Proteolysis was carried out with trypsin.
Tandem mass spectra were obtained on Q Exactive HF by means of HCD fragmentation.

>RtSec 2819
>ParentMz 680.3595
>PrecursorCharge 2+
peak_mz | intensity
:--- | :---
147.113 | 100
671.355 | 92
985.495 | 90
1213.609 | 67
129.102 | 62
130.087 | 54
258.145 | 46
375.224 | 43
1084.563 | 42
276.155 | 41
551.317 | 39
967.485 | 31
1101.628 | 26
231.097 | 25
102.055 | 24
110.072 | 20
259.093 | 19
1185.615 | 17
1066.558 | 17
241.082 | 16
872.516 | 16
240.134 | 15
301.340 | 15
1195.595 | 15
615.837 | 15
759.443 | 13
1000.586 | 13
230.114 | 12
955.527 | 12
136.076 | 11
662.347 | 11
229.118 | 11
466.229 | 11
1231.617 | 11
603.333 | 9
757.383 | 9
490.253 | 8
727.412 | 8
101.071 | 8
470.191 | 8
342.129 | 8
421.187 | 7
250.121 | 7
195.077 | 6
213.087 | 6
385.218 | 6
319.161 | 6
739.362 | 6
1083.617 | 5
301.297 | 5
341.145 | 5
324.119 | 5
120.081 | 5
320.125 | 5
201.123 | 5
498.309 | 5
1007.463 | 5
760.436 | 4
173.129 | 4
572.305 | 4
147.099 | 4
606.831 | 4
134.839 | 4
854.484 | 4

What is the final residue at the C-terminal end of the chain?
It is lysine (K).

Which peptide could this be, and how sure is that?
EETQLRLDVEK
Chance of being right: 0.99

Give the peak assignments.
- 147.113: y1 +K
- 276.155: y2 +E
- 375.224: y3 +V
- 490.253: y4 +D
- 603.333: y5 +L
- 759.443: y6 +R
- 872.516: y7 +L
- 1000.586: y8 +Q
- 1101.628: y9 +T
- 551.317: y9++
- 615.837: y10++ +E
- 259.093: b2 +EE
- 757.383: b6
- 985.495: b8 +LD
- 1084.563: b9 +V
- 1213.609: b10 +E
- 129.102: y1-H2O
- 130.087: y1-NH3
- 258.145: y2-H2O
- 1083.617: y9-H2O
- 606.831: y10-H2O++
- 241.082: b2-H2O
- 342.129: b3-H2O
- 470.191: b4-H2O
- 967.485: b8-H2O
- 1066.558: b9-H2O
- 1195.595: b10-H2O
- 102.055: a1
- 231.097: a2
- 1185.615: a10
- 671.355: p-H2O++
- 201.123: LD-CO internal
- 229.118: LD internal
- 230.114: TQ internal
- 385.218: RLD internal
- 101.071: imm Q